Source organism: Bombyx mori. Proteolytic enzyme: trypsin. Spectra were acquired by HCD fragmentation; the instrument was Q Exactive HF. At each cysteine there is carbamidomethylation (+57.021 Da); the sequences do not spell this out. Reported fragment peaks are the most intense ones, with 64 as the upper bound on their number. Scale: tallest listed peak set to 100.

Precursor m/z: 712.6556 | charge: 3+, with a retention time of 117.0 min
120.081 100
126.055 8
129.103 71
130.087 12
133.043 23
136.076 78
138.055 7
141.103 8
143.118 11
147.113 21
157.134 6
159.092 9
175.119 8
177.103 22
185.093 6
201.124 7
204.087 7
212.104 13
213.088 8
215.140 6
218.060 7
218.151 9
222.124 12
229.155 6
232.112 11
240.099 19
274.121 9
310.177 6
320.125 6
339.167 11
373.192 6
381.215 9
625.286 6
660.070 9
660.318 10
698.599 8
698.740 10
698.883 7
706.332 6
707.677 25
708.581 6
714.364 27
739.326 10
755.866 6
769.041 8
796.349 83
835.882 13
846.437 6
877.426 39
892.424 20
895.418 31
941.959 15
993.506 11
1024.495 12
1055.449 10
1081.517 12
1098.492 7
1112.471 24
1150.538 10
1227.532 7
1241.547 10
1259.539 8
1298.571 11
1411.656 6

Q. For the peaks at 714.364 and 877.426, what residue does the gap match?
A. The difference is 163.062, which corresponds to tyrosine (Y), residue mass 163.063.

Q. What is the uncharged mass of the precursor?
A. 2134.945 Da, from (m/z − 1.00728) × 3.

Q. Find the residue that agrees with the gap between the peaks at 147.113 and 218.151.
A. The gap is 71.038, which matches alanine (A), residue mass 71.037.

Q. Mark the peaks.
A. y1 at 147.11, y2 at 218.15, y3 at 381.22, y5 at 625.29, y6 at 739.33, y7 at 796.35, y8 at 895.42, y9 at 1055.45, y10 at 1112.47, y11 at 1259.54, b6 at 714.36, b7 at 877.43, b8 at 1024.50, b9 at 1081.52, b10 at 1241.55, y1-18 at 129.10, y1-17 at 130.09, y2-17 at 201.12, int. PN at 212.10, int. GC at 218.06, int. IC at 274.12, immonium F at 120.08, immonium C(cam) at 133.04, immonium Y at 136.08

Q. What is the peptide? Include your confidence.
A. {"KPNICTYFGCVGNDEYAK": "99%"}

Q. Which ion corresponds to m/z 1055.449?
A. For m/z 1055.449, the assignment is y9: the last 9 residues (CVGNDEYAK), charge 1+.